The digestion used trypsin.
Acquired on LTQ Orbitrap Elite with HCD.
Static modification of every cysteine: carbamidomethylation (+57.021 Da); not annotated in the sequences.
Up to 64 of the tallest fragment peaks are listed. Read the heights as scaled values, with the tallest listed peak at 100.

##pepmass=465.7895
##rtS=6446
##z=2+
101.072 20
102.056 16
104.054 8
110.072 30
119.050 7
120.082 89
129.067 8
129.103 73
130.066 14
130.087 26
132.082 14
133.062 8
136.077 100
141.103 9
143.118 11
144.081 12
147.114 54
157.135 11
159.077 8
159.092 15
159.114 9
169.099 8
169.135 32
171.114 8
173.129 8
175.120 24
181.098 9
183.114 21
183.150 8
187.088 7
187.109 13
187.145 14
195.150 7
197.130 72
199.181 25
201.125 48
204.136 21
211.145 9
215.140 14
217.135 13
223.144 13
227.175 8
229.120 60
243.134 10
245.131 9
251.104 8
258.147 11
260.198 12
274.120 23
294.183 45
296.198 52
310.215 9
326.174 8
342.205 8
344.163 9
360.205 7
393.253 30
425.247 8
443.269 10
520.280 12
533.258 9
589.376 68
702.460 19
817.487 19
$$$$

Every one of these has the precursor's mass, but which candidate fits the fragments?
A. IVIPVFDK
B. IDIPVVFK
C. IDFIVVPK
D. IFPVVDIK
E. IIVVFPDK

B fits best. Count of matched b and y ions: 2 for A, 8 for B, 4 for C, 3 for D and 3 for E.

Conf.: 0.99
Fragment annotation: 147.114 -> y1 | 294.183 -> y2 | 393.253 -> y3 | 589.376 -> y5 | 702.460 -> y6 | 817.487 -> y7 | 229.120 -> b2 | 342.205 -> b3 | 129.103 -> y1-H2O | 130.087 -> y1-NH3 | 201.125 -> a2 | 296.198 -> PVV internal | 310.215 -> IPV internal | 326.174 -> DIP internal | 443.269 -> PVVF internal | 120.082 -> imm F